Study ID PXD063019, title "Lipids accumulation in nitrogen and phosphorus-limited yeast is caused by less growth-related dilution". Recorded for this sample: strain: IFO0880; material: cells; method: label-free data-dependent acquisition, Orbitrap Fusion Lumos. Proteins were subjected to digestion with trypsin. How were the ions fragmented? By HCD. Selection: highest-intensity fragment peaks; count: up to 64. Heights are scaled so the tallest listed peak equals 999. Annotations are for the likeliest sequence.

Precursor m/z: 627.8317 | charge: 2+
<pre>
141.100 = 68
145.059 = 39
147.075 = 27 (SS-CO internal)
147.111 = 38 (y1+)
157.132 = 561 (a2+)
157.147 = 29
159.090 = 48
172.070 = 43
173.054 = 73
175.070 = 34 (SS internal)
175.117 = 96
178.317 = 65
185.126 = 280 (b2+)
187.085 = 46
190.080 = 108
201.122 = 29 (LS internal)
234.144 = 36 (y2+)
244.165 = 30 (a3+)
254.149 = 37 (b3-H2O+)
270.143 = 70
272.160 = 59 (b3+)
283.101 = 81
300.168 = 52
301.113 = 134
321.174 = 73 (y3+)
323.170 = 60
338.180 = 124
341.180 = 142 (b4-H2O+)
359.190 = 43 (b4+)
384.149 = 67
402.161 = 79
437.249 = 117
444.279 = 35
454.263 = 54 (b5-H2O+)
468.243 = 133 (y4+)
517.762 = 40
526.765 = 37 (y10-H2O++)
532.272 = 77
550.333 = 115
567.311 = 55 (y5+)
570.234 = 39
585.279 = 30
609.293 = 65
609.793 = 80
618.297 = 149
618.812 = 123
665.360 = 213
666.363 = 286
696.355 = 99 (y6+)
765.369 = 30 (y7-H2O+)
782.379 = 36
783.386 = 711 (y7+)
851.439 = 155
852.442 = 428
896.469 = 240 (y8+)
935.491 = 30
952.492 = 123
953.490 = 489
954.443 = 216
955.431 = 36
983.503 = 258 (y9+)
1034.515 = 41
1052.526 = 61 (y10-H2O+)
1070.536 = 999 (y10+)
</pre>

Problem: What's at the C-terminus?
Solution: K = lysine.

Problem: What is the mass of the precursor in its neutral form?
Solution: Using (m/z − 1.00728) × 2, the mass is 1253.649 Da.

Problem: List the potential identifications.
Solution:
1. ALSSISEVFSSK [99%]

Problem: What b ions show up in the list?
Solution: b2, b3 and b4.